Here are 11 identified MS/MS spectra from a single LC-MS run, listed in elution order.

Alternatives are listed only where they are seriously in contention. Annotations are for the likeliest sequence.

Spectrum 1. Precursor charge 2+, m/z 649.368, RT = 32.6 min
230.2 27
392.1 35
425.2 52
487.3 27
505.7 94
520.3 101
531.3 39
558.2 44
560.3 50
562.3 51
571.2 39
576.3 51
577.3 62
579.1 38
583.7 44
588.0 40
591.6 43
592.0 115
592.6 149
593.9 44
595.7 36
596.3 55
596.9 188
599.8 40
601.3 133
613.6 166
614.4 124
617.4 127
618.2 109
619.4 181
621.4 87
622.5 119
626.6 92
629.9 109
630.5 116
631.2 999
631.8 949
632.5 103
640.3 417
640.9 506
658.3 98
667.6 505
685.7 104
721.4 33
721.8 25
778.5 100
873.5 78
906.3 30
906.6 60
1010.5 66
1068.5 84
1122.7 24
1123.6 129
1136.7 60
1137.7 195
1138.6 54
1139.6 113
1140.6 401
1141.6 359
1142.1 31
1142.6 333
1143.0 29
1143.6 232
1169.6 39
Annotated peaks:
- 425.2: y3
- 721.4: y6
- 778.5: y7
- 906.6: y8
- 392.1: b1
- 520.3: b2
- 577.3: b3
- 873.5: b6
- 1010.5: b7
- 1123.6: b8
- 560.3: b3-NH3
- 640.3: parent-H2O^2+
Proposed sequence: [+304.2071]-SQGPAQHLR
Confidence: 99%
Residues the ladder does not order: P4-Q6

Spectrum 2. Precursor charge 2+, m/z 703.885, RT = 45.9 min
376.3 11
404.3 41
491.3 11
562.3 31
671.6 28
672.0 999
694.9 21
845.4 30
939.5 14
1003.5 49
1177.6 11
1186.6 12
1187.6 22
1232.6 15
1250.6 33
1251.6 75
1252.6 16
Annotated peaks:
- 845.4: y7
- 1003.5: y9
- 404.3: b1
- 491.3: b2
- 562.3: b3
- 1232.6: b9
- 376.3: a1
- 694.9: parent-H2O^2+
Proposed sequence: [+304.2071]-VSAPPM[+15.9949]TVER
Confidence: 90%
Residues the ladder does not order: P4-E9

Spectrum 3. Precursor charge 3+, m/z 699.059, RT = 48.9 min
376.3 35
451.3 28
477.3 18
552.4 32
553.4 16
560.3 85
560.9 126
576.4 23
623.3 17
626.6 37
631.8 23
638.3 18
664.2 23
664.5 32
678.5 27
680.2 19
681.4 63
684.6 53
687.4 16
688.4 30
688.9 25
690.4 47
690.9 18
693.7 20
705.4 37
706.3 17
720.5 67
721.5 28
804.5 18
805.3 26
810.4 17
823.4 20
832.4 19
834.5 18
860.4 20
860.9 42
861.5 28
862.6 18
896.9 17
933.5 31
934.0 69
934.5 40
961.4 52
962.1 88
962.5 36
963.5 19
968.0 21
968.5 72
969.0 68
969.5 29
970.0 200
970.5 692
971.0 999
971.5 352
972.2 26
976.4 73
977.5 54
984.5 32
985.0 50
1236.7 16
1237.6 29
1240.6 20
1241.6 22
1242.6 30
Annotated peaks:
- 451.3: y1
- 552.4: y2
- 720.5: y4
- 560.3: y7^2+
- 376.3: b1
- 576.4: b3
- 705.4: b4
- 861.5: b6
- 976.4: b7
- 706.3: b4 iso1
- 721.5: y4 iso1
- 862.6: b6 iso1
- 977.5: b7 iso1
Proposed sequence: [+304.2071]-ATVEVGDRENPATK[+304.2071]
Confidence: 90%
Residues the ladder does not order: T2-V3, V5-G6, R8-N10, P11-A12

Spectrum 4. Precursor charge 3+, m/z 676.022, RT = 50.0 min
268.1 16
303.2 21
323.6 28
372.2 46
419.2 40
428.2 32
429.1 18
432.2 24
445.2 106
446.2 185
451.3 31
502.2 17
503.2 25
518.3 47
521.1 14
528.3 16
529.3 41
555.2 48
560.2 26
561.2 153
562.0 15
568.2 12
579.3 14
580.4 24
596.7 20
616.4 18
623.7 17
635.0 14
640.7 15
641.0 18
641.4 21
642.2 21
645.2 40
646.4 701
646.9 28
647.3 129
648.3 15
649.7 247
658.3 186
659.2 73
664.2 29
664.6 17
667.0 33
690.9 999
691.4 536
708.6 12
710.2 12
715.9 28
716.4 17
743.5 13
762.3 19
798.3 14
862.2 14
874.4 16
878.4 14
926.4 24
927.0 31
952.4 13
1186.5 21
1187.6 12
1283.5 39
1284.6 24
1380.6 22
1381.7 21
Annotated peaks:
- 303.2: y3
- 432.2: y4
- 503.2: y5
- 874.4: y8
- 1186.5: y11
- 1283.5: y12
- 1380.6: y13
- 690.9: y13^2+
- 419.2: b1
- 518.3: b2
- 646.4: b3
- 372.2: b4^2+
- 641.4: b9^2+
- 926.4: b15^2+
- 1187.6: y11 iso1
- 1284.6: y12 iso1
- 1381.7: y13 iso1
Proposed sequence: [+304.2071]-NVQPPPSQEELAEGAR
Confidence: 99%
Residues the ladder does not order: P6-Q8, E10-L11, G14-A15

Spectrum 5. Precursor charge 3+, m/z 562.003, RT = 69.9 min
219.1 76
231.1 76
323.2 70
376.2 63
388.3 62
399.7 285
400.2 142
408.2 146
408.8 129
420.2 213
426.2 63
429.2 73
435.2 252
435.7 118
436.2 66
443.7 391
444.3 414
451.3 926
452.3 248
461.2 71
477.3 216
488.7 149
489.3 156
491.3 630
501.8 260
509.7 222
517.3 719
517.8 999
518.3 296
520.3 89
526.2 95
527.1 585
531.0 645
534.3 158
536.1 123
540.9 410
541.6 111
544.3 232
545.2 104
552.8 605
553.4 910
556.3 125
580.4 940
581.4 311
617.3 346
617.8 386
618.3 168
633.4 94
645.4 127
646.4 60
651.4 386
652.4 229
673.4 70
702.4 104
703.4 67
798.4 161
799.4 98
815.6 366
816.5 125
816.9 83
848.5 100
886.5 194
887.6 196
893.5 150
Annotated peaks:
- 451.3: y1
- 580.4: y2
- 651.4: y3
- 798.4: y4
- 520.3: y7^2+
- 645.4: b4
- 323.2: b4^2+
- 702.4: b5
- 815.6: b6
- 408.2: b6^2+
- 886.5: b7
- 443.7: b7^2+
- 517.8: b8^2+
- 552.8: b9^2+
- 617.8: b10^2+
- 633.4: y3-H2O
- 426.2: y5-H2O^2+
- 452.3: y1 iso1
- 581.4: y2 iso1
- 646.4: b4 iso1
- 799.4: y4 iso1
- 816.5: b6 iso1
Proposed sequence: [+304.2071]-IGVAGIAM[+15.9949]AEK[+304.2071]
Confidence: 99%
Residues the ladder does not order: I1-A4

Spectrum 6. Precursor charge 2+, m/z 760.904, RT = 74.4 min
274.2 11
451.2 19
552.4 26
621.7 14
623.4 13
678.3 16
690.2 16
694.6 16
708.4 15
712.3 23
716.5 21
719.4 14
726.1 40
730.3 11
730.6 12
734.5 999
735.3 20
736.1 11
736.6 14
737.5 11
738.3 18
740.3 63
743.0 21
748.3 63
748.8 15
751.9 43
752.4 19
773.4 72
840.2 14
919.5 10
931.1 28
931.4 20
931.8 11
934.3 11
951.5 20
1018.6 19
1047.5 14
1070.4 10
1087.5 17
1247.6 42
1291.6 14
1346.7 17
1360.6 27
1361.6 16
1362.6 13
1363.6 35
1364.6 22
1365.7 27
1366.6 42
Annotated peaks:
- 773.4: y6
- 748.3: b4
- 1247.6: b8
- 751.9: parent-H2O^2+
Proposed sequence: [+304.2071]-EQADWLAEVR
Confidence: 90%
Residues the ladder does not order: E1-D4, W5-E8, V9-R10

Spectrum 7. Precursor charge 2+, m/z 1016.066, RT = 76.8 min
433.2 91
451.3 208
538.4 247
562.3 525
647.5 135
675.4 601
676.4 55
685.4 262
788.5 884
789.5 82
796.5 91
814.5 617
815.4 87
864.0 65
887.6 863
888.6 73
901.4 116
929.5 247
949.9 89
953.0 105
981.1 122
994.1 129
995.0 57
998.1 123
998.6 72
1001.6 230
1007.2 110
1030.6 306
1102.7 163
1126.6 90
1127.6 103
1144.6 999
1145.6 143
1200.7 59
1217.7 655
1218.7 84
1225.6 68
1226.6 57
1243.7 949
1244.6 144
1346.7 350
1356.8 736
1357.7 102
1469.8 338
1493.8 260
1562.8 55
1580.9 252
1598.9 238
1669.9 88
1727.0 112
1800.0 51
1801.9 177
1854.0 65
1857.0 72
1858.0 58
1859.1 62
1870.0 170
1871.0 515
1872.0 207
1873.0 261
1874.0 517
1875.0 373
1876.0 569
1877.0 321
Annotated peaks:
- 451.3: y1
- 538.4: y2
- 685.4: y3
- 814.5: y4
- 929.5: y5
- 1030.6: y6
- 1144.6: y7
- 1243.7: y8
- 1356.8: y9
- 1469.8: y10
- 1598.9: y11
- 1669.9: y12
- 433.2: b2
- 562.3: b3
- 675.4: b4
- 788.5: b5
- 887.6: b6
- 1001.6: b7
- 1102.7: b8
- 1217.7: b9
- 1346.7: b10
- 1493.8: b11
- 1580.9: b12
- 796.5: y4-H2O
- 1126.6: y7-H2O
- 1127.6: y7-NH3
- 1225.6: y8-H2O
- 1200.7: b9-NH3
- 1562.8: b12-H2O
- 647.5: a4
- 1007.2: parent-H2O^2+
- 676.4: b4 iso1
- 789.5: b5 iso1
- 815.4: y4 iso1
- 888.6: b6 iso1
- 1145.6: y7 iso1
- 1218.7: b9 iso1
- 1244.6: y8 iso1
- 1357.7: y9 iso1
Proposed sequence: [+304.2071]-GAEIIVNTDEFSK[+304.2071]
Confidence: 99%
Residues the ladder does not order: none

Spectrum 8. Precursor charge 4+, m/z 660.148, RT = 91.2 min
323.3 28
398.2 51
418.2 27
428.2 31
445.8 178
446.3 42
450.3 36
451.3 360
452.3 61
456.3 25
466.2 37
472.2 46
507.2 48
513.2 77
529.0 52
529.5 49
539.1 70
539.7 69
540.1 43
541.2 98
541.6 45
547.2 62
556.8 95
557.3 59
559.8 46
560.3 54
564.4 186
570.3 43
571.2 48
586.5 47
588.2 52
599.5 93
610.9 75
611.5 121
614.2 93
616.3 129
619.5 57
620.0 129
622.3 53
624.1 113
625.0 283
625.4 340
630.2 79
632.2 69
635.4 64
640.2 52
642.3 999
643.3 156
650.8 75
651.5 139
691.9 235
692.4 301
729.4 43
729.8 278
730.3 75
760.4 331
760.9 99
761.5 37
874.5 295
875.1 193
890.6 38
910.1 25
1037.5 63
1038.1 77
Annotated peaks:
- 451.3: y1
- 564.4: y2
- 635.4: y3
- 890.6: y6
- 445.8: y6^2+
- 559.8: y8^2+
- 418.2: b1
- 556.8: b4^2+
- 760.4: b7^2+
- 874.5: b9^2+
- 1037.5: b13^2+
- 452.3: y1 iso1
Proposed sequence: [+304.2071]-LVYK[+304.2071]PFYPMPSAALK[+304.2071]
Confidence: 99%
Residues the ladder does not order: V2-K4, P5-Y7, P8-M9, P10-A12

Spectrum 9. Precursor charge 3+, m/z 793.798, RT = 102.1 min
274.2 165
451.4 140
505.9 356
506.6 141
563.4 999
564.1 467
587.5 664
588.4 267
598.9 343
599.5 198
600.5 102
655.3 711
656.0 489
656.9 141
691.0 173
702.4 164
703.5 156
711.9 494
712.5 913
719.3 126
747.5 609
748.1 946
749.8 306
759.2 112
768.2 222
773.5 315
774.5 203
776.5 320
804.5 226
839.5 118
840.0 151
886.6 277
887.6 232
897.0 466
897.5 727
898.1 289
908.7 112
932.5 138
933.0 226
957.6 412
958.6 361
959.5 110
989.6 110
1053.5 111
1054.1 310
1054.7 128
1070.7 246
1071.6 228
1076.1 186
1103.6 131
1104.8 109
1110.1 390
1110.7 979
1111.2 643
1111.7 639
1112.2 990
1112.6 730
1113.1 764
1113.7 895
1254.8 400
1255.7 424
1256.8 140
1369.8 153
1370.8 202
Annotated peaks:
- 274.2: y2
- 587.5: y5
- 702.4: y6
- 773.5: y7
- 886.6: y8
- 957.6: y9
- 1070.7: y10
- 1254.8: y12
- 1369.8: y13
- 505.9: b4^2+
- 563.4: b5^2+
- 598.9: b6^2+
- 655.3: b7^2+
- 711.9: b8^2+
- 747.5: b9^2+
- 839.5: b11^2+
- 897.5: b12^2+
- 933.0: b13^2+
- 1054.1: b15^2+
- 1103.6: b16^2+
- 588.4: y5 iso1
- 774.5: y7 iso1
Proposed sequence: [+304.2071]-SAK[+304.2071]DDALLAIADALEVR
Confidence: 99%
Residues the ladder does not order: S1-D4, L14-E15

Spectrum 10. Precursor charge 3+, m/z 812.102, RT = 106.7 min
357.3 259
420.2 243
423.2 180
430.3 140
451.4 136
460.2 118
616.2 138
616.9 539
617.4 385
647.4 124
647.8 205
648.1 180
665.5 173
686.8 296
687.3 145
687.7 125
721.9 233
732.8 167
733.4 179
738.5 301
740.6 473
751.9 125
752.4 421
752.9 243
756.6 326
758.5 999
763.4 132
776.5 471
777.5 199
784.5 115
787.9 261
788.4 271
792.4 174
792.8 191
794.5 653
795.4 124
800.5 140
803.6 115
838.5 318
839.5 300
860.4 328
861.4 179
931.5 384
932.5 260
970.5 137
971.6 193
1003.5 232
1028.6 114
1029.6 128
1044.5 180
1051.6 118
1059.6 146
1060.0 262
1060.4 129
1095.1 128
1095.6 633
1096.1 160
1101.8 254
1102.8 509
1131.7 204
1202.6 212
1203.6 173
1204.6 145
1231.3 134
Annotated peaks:
- 430.3: y4
- 860.4: y7
- 931.5: y8
- 1044.5: y9
- 1202.6: y11
- 616.9: b10^2+
- 752.4: b13^2+
- 787.9: b14^2+
- 1059.6: b18^2+
- 1095.1: b19^2+
- 861.4: y7 iso1
- 932.5: y8 iso1
- 1203.6: y11 iso1
Proposed sequence: [+304.2071]-SGIGDALSNISAIADWELAAR
Confidence: 90%
Residues the ladder does not order: S1-I10, S11-A12, D15-E17, A20-R21

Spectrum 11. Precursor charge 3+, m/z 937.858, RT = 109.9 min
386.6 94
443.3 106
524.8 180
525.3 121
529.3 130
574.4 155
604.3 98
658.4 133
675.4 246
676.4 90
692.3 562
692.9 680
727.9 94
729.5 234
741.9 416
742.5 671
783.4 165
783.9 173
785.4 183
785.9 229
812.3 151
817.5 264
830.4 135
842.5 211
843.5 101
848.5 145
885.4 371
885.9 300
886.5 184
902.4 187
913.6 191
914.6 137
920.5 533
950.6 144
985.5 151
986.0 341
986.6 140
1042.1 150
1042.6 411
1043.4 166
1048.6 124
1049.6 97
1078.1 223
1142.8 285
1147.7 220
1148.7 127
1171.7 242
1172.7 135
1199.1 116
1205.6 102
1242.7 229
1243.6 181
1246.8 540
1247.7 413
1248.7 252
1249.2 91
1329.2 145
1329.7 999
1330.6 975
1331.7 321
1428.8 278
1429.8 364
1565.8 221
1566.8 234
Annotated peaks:
- 529.3: y5
- 658.4: y6
- 729.5: y7
- 842.5: y8
- 913.6: y9
- 1042.6: y10
- 1171.7: y11
- 1242.7: y12
- 1329.7: y13
- 1428.8: y14
- 1565.8: y15
- 783.9: y15^2+
- 604.3: b3
- 675.4: b4
- 1048.6: b7
- 1147.7: b8
- 1246.8: b9
- 692.9: b10^2+
- 741.9: b11^2+
- 785.9: b12^2+
- 885.9: b14^2+
- 986.0: b16^2+
- 1042.1: b17^2+
- 1078.1: b18^2+
- 1199.1: b20^2+
- 676.4: b4 iso1
- 843.5: y8 iso1
- 914.6: y9 iso1
- 1043.4: y10 iso1
- 1049.6: b7 iso1
- 1148.7: b8 iso1
- 1172.7: y11 iso1
- 1243.6: y12 iso1
- 1247.7: b9 iso1
- 1330.6: y13 iso1
- 1566.8: y15 iso1
Proposed sequence: [+304.2071]-VAEAPLYVVHVSAEEALAELVAAR
Confidence: 99%
Residues the ladder does not order: V1-E3, P5-Y7, V21-R24

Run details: The sample was sourced from Streptomyces formicae. The protein sample was treated with trypsin for digestion. Mass spectrometer Orbitrap Eclipse, fragmentation CID. Low-resolution MS/MS; allow 0.5 m/z on fragment masses.